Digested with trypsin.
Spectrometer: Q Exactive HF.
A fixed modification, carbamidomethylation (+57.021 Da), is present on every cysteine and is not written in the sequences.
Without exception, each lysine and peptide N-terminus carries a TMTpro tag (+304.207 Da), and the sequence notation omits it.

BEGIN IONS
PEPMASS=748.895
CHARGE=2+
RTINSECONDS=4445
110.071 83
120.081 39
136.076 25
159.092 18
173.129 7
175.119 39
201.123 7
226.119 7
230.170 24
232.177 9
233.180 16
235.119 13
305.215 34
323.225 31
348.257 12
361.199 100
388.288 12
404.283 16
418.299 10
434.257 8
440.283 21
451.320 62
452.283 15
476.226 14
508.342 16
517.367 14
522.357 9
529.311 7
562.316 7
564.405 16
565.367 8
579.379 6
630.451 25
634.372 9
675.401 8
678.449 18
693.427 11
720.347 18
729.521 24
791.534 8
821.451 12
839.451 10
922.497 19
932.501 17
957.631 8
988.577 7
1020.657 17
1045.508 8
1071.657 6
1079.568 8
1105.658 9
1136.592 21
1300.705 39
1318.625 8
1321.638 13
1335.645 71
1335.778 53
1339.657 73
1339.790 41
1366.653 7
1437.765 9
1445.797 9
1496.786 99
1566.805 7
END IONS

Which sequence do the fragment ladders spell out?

The neutral mass of the precursor (m/z 748.895, 2+) is 1495.775 Da.

y series | from C-terminus | start H2O + H+ (19.018):
y1 175.119: +156.101 = R
y2 361.199: +186.080 = W
y3 476.226: +115.027 = D
y? 1045.508: +569.282 = unidentified residues
What remains between the final y ion and the whole peptide (MH+)? 451.27 = F with the terminal +304.21

b series, reading in from the N-terminus, initial value a proton (1.007):
b1 452.283: +451.276 = F with the terminal +304.21
b2 565.367: +113.084 = L/I
b3 693.427: +128.060 = Q
b? 1136.592: +443.165 = unidentified residues
Difference between MH+ less water and the last b ion: 342.18 = a gap consistent with R + W

Joining the ladders at b 693.427 and y 476.226: 328.14 = unidentified residues

The steps fix FLQ<328.14>DWR, where a mass stands for residues that they leave open. L = Leu or Ile.

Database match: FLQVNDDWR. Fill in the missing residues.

- VND: calculated 328.138, observed 328.14
Total: 1495.774 Da calculated, 1495.775 Da from the precursor.

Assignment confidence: 99%
Peaks accounted for: y1+ +R = 175.119 | y2+ +W = 361.199 | y3+ +D = 476.226 | y8+ = 1045.508 | b1+ +F = 452.283 | b2+ +L = 565.367 | b3+ +Q = 693.427 | b7+ = 1136.592 | precursor+ = 1496.786 | imm F = 120.081 | imm W = 159.092 | whole tag = 305.215